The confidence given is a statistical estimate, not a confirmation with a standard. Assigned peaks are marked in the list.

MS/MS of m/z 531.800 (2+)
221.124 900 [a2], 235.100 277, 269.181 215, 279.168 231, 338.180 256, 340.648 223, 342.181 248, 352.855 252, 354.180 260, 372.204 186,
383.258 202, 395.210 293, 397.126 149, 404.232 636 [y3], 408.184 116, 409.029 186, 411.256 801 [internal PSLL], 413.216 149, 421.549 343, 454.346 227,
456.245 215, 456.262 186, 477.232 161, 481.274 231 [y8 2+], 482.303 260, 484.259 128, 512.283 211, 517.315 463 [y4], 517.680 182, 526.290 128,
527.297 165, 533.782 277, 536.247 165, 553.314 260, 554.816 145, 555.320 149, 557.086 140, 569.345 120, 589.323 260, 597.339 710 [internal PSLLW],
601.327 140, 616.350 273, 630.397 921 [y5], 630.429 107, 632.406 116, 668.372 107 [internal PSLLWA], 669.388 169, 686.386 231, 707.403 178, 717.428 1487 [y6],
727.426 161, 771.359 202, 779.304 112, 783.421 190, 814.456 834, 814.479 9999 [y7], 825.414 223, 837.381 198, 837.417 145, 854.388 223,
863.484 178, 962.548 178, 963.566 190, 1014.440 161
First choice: TFPSLLWAK
ID confidence: almost certain
Modifications: none
Elemental formula: C53H79N11O12
Monoisotopic mass: 1061.5910 Da
Organism: Caulobacter vibrioides
Order not shown by the fragments: W7-K9

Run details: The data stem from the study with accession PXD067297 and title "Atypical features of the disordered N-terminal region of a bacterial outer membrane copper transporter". This sample is of Caulobacter vibrioides NA1000 origin. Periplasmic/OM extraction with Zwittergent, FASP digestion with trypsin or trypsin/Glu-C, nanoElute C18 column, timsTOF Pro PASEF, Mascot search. Sample conditions: strain: NA1000; medium: PYE. Digestion protease: trypsin. Spectra from timsTOF Pro.